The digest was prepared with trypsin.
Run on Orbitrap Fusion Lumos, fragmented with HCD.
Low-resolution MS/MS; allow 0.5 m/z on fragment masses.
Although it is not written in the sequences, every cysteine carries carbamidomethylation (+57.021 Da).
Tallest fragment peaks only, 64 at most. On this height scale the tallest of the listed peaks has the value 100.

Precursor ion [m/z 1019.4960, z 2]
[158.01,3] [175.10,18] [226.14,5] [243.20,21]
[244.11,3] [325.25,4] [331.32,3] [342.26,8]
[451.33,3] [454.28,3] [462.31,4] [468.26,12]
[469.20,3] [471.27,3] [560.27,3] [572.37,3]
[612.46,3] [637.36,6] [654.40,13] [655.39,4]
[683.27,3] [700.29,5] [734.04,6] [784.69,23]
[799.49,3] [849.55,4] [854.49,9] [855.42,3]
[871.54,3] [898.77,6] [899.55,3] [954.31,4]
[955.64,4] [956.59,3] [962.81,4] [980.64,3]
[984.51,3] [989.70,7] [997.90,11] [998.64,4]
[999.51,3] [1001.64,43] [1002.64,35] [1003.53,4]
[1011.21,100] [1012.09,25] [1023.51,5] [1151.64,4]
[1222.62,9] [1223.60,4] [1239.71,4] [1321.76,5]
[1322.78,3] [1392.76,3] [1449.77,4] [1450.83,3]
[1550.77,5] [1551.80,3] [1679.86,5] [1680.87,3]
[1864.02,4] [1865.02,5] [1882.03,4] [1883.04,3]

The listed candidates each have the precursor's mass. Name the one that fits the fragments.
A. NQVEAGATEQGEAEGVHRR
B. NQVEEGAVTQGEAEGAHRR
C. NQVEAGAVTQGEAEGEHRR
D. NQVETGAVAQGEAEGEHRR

(D)

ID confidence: almost certain
Annotated peaks: 175.10 -> y1 | 331.32 -> y2 | 468.26 -> y3 | 654.40 -> y5 | 854.49 -> y7 | 1239.71 -> y11 | 734.04 -> y14++ | 784.69 -> y15++ | 243.20 -> b2 | 342.26 -> b3 | 471.27 -> b4 | 572.37 -> b5 | 700.29 -> b7 | 799.49 -> b8 | 998.64 -> b10 | 1864.02 -> b18 | 451.33 -> y3-NH3 | 637.36 -> y5-NH3 | 1023.51 -> y9-NH3 | 1151.64 -> y10-NH3 | 1222.62 -> y11-NH3 | 1321.76 -> y12-NH3 | 1392.76 -> y13-NH3 | 1449.77 -> y14-NH3 | 1550.77 -> y15-NH3 | 226.14 -> b2-NH3 | 325.25 -> b3-NH3 | 454.28 -> b4-NH3 | 612.46 -> b6-NH3 | 683.27 -> b7-NH3 | 980.64 -> b10-H2O | 469.20 -> y3 M+1 | 655.39 -> y5 M+1 | 855.42 -> y7 M+1 | 999.51 -> b10 M+1 | 1223.60 -> y11-NH3 M+1 | 1322.78 -> y12-NH3 M+1 | 1450.83 -> y14-NH3 M+1 | 1551.80 -> y15-NH3 M+1 | 1865.02 -> b18 M+1